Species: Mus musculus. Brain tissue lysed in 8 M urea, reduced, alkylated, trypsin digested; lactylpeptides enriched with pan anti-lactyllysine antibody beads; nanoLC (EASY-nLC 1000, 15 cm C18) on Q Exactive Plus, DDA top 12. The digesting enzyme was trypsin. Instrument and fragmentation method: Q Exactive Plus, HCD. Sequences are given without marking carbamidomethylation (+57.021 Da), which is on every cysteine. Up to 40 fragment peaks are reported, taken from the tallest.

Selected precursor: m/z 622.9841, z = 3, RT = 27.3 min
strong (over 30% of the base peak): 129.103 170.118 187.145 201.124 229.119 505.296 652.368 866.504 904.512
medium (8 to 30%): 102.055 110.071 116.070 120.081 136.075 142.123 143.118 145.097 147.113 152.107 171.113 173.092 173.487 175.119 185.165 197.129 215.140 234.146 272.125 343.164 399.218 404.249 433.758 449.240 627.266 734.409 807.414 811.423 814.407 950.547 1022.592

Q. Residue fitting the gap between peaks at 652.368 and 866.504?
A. That is a gap of 214.136, so it matches lysine (K) with hydroxyisobutyrylation (residue mass 214.132).

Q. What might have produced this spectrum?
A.
* VAEDETEAGVK[hydroxyisobutyryl]FTGLSK [strong, 90%]

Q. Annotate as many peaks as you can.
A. E immonium at 102.06 | F immonium at 120.08 | y1-18 at 129.10 | a2 at 143.12 | y1 at 147.11 | b2 at 171.11 | y2 at 234.15 | y4 at 404.25 | y7(2+) at 433.76 | y5 at 505.30 | b6-18 at 627.27 | y6 at 652.37 | y7 at 866.50 | y9 at 1022.59

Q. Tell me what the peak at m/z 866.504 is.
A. m/z 866.504 corresponds to y7, i.e. the last 7 residues (KFTGLSK), charge 1+.